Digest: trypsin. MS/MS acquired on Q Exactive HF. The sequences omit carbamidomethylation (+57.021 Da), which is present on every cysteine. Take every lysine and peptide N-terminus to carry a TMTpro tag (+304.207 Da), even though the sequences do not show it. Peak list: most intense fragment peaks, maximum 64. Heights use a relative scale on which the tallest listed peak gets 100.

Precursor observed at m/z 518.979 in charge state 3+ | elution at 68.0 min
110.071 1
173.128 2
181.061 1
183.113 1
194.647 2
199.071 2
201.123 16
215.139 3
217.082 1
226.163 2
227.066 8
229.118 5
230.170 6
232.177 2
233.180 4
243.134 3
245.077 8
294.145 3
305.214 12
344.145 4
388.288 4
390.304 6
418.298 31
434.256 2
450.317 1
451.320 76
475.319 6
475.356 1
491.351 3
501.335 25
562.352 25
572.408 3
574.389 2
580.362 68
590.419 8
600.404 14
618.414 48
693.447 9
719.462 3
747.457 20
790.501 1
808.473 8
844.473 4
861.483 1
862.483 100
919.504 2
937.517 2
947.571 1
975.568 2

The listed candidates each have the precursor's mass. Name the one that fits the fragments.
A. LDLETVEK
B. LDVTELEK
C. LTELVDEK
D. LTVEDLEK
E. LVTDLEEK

The answer is LTVEDLEK, option D.

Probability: 99%
Peak assignments: 451.320 -> y1 | 226.163 -> y1++ | 580.362 -> y2 | 693.447 -> y3 | 808.473 -> y4 | 937.517 -> y5 | 418.298 -> b1 | 618.414 -> b3 | 747.457 -> b4 | 862.483 -> b5 | 975.568 -> b6 | 562.352 -> y2-H2O | 919.504 -> y5-H2O | 501.335 -> b2-H2O | 600.404 -> b3-H2O | 844.473 -> b5-H2O | 390.304 -> a1 | 491.351 -> a2 | 590.419 -> a3 | 719.462 -> a4 | 947.571 -> a6 | 173.128 -> internal TV-CO | 183.113 -> internal TV-H2O | 201.123 -> internal TV | 215.139 -> internal LE-CO | 217.082 -> internal ED-CO | 227.066 -> internal ED-H2O | 229.118 -> internal VE | 243.134 -> internal LE | 245.077 -> internal ED | 344.145 -> internal VED | 305.214 -> intact tag